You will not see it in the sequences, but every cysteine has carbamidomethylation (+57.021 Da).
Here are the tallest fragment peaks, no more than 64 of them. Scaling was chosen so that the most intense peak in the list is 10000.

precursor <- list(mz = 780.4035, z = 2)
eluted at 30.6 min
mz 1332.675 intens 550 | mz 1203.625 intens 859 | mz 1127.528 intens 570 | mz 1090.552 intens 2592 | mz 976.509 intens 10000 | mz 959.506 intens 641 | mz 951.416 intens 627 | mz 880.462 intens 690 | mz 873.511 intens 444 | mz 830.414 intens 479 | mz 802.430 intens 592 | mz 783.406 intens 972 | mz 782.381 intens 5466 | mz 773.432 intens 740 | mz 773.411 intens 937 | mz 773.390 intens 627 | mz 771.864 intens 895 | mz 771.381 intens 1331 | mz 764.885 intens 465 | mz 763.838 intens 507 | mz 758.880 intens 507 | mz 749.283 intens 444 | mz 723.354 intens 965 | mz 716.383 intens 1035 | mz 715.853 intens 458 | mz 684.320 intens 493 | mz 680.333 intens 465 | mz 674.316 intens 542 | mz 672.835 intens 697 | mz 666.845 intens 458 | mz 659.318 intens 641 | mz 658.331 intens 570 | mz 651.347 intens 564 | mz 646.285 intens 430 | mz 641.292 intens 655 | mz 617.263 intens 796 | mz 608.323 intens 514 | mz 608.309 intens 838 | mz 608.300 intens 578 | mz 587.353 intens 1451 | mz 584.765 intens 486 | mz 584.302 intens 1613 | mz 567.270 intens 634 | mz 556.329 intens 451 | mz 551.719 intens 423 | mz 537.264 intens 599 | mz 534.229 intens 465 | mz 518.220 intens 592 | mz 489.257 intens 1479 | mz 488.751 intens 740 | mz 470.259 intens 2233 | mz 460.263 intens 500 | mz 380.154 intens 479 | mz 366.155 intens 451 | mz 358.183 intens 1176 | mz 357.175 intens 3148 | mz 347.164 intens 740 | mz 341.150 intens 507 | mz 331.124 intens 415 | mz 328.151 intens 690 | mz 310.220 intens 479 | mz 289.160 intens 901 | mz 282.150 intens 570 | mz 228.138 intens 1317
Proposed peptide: NLELNPYEQQIAK (firm)
Modified residues: none; Calculated mass: 1558.7991 Da; Matched intensity: 45%; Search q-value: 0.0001; Precursor neutral mass: 1558.792 Da
Identified fragments:
- y5, 587.35
- y6 +E, 716.38
- y8 +PY, 976.51
- y8²⁺, 488.75
- y9 +N, 1090.55
- y10 +L, 1203.63
- y11 +E, 1332.68
- y11²⁺, 666.85
- b2 +NL, 228.14
- b3 +E, 357.18
- b4 +L, 470.26
- b5 +N, 584.30
- y9-NH3²⁺, 537.26
- y11-NH3²⁺, 658.33
- b5-NH3, 567.27
- int PYEQ, 518.22
- int PYEQQ, 646.29

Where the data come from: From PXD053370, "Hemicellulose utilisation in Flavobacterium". Source organism: Flavobacterium sp. F52. Conditions of this sample: strain: DSM2064 (UW101); material: whole cells; medium: minimal A medium with glucose. Digest: trypsin. These spectra were measured on Orbitrap Fusion.